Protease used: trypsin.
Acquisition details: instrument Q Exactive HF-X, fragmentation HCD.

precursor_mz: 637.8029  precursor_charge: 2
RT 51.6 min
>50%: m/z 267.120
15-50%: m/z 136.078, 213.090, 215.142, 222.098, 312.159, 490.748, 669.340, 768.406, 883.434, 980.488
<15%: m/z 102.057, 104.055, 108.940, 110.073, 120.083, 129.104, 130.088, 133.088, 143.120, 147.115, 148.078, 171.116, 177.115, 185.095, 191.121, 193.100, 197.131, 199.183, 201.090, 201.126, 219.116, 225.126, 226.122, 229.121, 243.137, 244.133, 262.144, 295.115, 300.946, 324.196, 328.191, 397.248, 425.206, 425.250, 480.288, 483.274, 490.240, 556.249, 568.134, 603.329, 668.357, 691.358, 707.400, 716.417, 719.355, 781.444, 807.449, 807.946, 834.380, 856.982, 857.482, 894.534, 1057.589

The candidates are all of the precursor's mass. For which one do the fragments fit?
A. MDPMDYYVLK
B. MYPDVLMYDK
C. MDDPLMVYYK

B
How many b and y ions match? 1 for A, 11 for B and 1 for C.

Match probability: 0.99
Fragment assignments: imm(M) (104.055), y1-H2O+ (129.104), y1-NH3+ (130.088), imm(Y) (136.078), y1+ (147.115), int(PD-CO) (185.095), int(PD) (213.090), y2-H2O+ (244.133), y2+ (262.144), a2+ (267.120), b2+ (295.115), int(PDV) (312.159), int(DVL) (328.191), y3+ (425.206), y8++ (490.748), y4+ (556.249), y5+ (669.340), a6+ (691.358), b6+ (719.355), y6+ (768.406), y7+ (883.434), y8+ (980.488)